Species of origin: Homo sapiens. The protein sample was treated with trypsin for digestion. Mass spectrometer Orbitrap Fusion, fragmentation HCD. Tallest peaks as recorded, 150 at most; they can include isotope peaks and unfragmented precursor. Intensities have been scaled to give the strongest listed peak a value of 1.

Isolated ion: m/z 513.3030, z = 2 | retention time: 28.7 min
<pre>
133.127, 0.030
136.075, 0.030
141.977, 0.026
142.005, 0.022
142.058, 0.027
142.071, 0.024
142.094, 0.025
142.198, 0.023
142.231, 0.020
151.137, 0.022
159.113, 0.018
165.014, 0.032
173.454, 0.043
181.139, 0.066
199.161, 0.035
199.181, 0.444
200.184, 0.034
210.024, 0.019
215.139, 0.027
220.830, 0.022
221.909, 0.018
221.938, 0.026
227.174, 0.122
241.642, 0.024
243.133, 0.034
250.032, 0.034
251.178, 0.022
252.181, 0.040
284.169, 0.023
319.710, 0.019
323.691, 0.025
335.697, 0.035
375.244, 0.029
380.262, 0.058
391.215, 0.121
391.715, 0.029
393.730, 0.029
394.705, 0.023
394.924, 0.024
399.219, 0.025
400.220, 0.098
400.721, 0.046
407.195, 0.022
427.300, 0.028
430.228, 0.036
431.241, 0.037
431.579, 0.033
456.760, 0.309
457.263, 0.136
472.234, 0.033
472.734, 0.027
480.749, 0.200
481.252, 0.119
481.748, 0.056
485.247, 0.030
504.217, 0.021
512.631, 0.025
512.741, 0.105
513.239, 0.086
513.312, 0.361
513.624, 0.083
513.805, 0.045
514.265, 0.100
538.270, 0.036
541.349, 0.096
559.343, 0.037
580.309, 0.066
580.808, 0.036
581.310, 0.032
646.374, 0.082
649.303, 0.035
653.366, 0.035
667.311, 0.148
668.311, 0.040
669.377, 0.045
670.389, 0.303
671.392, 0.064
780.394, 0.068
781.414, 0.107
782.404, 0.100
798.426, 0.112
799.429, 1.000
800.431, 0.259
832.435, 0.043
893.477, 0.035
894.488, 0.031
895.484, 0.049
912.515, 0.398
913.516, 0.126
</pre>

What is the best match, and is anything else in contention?
#1 ILEENNR(+6.02)K(+4.03) - near certain, 99%

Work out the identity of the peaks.
mz,ion
151.14,y1
427.30,y3
541.35,y4
670.39,y5
335.70,y5²⁺
799.43,y6
400.22,y6²⁺
912.52,y7
456.76,y7²⁺
227.17,b2
133.13,y1-H2O
653.37,y5-NH3
781.41,y6-H2O
782.40,y6-NH3
391.22,y6-H2O²⁺
895.48,y7-NH3
199.18,a2
215.14,internal LE-CO
243.13,internal LE
200.18,a2 iso1
391.72,y6-H2O²⁺ iso1
400.72,y6²⁺ iso1
457.26,y7²⁺ iso1
671.39,y5 iso1
800.43,y6 iso1
913.52,y7 iso1

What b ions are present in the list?
b2.